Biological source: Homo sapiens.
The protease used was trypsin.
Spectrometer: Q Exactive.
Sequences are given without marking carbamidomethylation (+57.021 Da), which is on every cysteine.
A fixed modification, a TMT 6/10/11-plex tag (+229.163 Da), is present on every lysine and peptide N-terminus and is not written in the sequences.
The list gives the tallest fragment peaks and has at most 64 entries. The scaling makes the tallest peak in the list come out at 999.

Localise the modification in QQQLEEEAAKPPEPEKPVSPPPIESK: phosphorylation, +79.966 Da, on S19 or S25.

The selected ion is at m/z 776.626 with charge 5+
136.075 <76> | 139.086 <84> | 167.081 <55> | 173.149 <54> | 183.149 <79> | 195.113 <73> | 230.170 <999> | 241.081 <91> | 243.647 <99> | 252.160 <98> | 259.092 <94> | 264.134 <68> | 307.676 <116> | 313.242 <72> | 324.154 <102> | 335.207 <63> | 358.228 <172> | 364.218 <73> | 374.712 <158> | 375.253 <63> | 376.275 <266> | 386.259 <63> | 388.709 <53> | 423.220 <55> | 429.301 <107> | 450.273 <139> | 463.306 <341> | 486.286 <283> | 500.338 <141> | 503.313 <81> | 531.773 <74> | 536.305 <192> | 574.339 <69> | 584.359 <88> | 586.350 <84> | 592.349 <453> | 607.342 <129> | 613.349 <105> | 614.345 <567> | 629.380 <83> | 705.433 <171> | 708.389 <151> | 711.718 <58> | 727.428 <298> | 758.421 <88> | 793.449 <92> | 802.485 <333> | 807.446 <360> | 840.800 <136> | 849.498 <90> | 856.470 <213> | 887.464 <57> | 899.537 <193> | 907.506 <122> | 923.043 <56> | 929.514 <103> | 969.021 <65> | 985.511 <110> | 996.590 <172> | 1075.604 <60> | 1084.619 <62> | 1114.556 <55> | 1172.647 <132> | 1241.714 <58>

A fit to y2 at 463.306, y3 at 592.349 and y5 at 802.485 is obtained with S19 and not with S25. The modification is located at S19, i.e. QQQLEEEAAKPPEPEKPVS[+79.9663]PPPIESK.

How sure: confident
Annotated peaks:
y1 376.275
y2 463.306
y3 592.349
y4 705.433
y5 802.485
y6 899.537
y6++ 450.273
y7 996.590
b1 358.228
b2 486.286
b3 614.345
b4 727.428
b5 856.470
b6 985.511
b7 1114.556
b10++ 807.446
b13++ 969.021
b16+++ 840.800
y3-H2O 574.339
y13-H3PO4++ 923.043
y16-H3PO4++ 1084.619
a3 586.350
internal PP 195.113
internal EE-H2O 241.081
internal EE 259.092
internal PPE 324.154
internal AK 429.301
internal AAK 500.338
internal PEK 584.359
internal EAAK 629.380
internal PPEPEK 907.506
cleaved tag 230.170